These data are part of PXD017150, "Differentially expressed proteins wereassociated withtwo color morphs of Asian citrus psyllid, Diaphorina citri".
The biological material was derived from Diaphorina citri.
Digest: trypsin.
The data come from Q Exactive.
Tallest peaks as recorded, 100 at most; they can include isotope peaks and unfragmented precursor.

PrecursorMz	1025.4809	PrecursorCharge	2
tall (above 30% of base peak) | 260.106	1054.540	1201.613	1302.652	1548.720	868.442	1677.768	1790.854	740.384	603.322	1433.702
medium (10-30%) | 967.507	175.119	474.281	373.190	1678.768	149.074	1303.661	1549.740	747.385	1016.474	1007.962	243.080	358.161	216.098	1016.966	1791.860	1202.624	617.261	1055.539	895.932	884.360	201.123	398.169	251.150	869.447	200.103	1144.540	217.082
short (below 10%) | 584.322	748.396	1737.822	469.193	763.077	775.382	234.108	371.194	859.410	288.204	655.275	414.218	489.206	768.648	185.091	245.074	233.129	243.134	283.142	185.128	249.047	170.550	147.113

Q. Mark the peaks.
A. [(175.119, "y1"), (217.082, "ED-CO internal"), (243.080, "b2-NH3"), (243.134, "LE internal"), (245.074, "ED internal"), (260.106, "b2"), (288.204, "y2"), (358.161, "LED internal"), (371.194, "QLE internal"), (373.190, "b3"), (474.281, "y3"), (603.322, "y4"), (617.261, "b5"), (740.384, "y5"), (868.442, "y6"), (869.447, "y6 isotope"), (895.932, "y14^2"), (967.507, "y7"), (1016.474, "precursor-H2O^2"), (1016.966, "precursor-H2O^2 isotope"), (1054.540, "y8"), (1055.539, "y8 isotope"), (1201.613, "y9"), (1202.624, "y9 isotope"), (1302.652, "y10"), (1303.661, "y10 isotope"), (1433.702, "y11"), (1548.720, "y12"), (1677.768, "y13"), (1678.768, "y13 isotope"), (1790.854, "y14"), (1791.860, "y14 isotope")]

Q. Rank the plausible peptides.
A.
* MQLEDMTFSVQHEWIR, 0.99

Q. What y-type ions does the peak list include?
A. y1, y2, y3, y4, y5, y6, y7, y8, y9, y10, y11, y12, y13 and y14.

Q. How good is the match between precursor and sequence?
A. The calculated m/z is 1025.4797, so the error is +1.2 ppm.

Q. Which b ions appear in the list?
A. b2, b3 and b5.